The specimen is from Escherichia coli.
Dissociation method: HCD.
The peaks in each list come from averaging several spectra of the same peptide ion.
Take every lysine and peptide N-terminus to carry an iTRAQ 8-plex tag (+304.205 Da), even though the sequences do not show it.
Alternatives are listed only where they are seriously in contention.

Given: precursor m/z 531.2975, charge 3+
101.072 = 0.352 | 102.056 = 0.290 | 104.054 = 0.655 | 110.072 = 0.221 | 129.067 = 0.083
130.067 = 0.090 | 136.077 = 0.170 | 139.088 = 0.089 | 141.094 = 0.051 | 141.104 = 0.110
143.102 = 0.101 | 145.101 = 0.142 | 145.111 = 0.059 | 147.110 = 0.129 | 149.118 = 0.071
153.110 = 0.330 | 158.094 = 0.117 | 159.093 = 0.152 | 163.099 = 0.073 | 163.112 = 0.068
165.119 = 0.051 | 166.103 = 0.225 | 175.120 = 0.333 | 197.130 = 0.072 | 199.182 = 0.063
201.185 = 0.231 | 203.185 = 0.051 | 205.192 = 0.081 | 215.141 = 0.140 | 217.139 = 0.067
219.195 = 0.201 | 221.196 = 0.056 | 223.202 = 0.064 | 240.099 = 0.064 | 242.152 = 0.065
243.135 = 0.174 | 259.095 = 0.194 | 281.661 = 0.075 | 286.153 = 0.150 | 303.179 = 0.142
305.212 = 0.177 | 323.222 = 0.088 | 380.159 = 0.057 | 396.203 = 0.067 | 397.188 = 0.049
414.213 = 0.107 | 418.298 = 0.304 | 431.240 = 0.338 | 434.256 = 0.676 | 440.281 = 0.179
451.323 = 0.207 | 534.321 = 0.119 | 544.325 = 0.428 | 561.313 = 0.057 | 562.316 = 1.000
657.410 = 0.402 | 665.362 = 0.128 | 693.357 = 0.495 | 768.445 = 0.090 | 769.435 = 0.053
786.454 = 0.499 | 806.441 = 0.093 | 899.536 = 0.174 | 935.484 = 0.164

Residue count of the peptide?
The peptide has 10 residues.

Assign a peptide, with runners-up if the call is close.
EQMLELLQQR
Confidence in the match: secure
Runners-up: none

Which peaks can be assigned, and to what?
immonium Q (101.072); immonium E (102.056); immonium M (104.054); y1-NH3 (158.094); y1 (175.120); internal LE-CO (215.141); internal LQ (242.152); internal LE (243.135); y2-NH3 (286.153); y2 (303.179); whole tag (305.212); y3-NH3 (414.213); y3 (431.240); b1 (434.256); a2 (534.321); y4 (544.325); b2 (562.316); y5 (657.410); a3 (665.362); b3 (693.357); y6-H2O (768.445); y6-NH3 (769.435); y6 (786.454); b4 (806.441); y7 (899.536); b5 (935.484)